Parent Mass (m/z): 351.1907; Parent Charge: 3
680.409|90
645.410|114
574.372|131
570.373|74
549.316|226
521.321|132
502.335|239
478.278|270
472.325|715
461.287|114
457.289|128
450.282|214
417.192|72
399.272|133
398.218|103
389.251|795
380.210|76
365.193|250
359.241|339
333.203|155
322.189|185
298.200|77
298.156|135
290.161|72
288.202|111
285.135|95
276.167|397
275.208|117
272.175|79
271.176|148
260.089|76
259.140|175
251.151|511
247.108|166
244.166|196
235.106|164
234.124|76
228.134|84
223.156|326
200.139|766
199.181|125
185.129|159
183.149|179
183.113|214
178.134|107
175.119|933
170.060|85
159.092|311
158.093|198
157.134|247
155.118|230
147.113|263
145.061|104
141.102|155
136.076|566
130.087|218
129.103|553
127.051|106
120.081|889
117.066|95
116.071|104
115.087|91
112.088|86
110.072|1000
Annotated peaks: imm. F 120.08 | y1-H2O 129.10 | imm. W 159.09 | y1 147.11 | y1-NH3 130.09 | y4 574.37 | y2 275.21 | y3 461.29 | y5 645.41 | b2-H2O 127.05 | b2 145.06 | a2 117.07 | b3 260.09
Top hit: SGDFALWKK 0.99
Modified residues: none
Intensity explained: 20%
Taxon: Neurospora crassa
Measured neutral mass: 1050.550 Da
Order taken from the database: S1-G2

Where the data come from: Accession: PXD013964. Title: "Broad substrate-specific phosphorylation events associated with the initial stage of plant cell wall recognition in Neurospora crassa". Source species: Neurospora crassa. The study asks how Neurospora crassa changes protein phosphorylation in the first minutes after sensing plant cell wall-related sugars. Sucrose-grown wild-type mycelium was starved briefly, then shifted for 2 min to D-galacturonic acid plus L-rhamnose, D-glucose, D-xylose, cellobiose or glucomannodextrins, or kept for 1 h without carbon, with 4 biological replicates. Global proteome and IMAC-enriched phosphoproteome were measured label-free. Conditions of this sample: strain: FGSC 2489; genotype: wild type; medium: Vogel's salts, pre-grown on 2% sucrose; treatment: D-galacturonic acid + L-rhamnose; dose: 1 mM each; time: 2 minute. Proteins were cut into peptides with trypsin. Data were collected on Q Exactive.